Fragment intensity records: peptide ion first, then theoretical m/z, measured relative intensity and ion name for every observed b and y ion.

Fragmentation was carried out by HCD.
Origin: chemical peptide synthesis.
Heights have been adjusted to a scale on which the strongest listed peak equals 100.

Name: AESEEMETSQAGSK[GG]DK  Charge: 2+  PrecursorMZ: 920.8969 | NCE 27
#1 147.11 [7] = y1
#2 201.09 [18] = b2
#3 262.14 [11] = y2
#4 288.12 [10] = b3
#5 417.16 [11] = b4
#6 504.28 [16] = y3
#7 546.20 [25] = b5
#8 591.31 [18] = y4
#9 648.33 [47] = y5
#10 677.24 [20] = b6
#11 719.37 [47] = y6
#12 806.29 [15] = b7
#13 820.86 [35] = y14++
#14 847.43 [23] = y7
#15 934.46 [75] = y8
#16 1035.51 [100] = y9
#17 1164.55 [87] = y10
#18 1295.59 [63] = y11
#19 1424.63 [29] = y12

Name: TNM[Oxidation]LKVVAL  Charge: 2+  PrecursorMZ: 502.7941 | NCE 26
#1 132.10 [89] = y1
#2 203.14 [100] = y2
#3 216.10 [26] = b2
#4 302.21 [7] = y3
#5 352.19 [5] = b6++
#6 363.13 [20] = b3
#7 395.25 [7] = y7++
#8 401.28 [2] = y4
#9 401.73 [13] = b7++
#10 437.25 [23] = b8++
#11 452.27 [7] = y8++
#12 476.22 [16] = b4
#13 529.37 [15] = y5
#14 604.31 [9] = b5
#15 642.45 [21] = y6
#16 703.38 [43] = b6
#17 789.49 [41] = y7
#18 802.45 [83] = b7
#19 873.49 [62] = b8
#20 903.53 [3] = y8

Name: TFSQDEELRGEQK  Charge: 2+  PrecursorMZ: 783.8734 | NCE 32
#1 147.11 [19] = y1
#2 249.12 [55] = b2
#3 275.17 [18] = y2
#4 336.16 [14] = b3
#5 461.24 [14] = y4
#6 579.24 [8] = b5
#7 616.30 [10] = y10++
#8 617.34 [21] = y5
#9 659.82 [97] = y11++
#10 730.42 [28] = y6
#11 859.46 [21] = y7
#12 988.51 [42] = y8
#13 1103.53 [67] = y9
#14 1106.51 [8] = b9
#15 1231.59 [21] = y10
#16 1292.58 [26] = b11
#17 1318.62 [100] = y11
#18 1420.63 [12] = b12

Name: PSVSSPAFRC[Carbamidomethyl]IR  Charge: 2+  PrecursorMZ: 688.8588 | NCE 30
#1 175.12 [100] = y1
#2 185.09 [52] = b2
#3 284.16 [31] = b3
#4 288.20 [6] = y2
#5 371.19 [20] = b4
#6 448.23 [18] = y3
#7 458.22 [15] = b5
#8 460.25 [25] = y7++
#9 503.77 [22] = y8++
#10 547.28 [14] = y9++
#11 596.82 [23] = y10++
#12 601.80 [14] = b11++
#13 640.33 [30] = y11++
#14 919.49 [25] = y7
#15 1006.53 [8] = y8
#16 1089.51 [11] = b10
#17 1093.56 [14] = y9
#18 1202.60 [30] = b11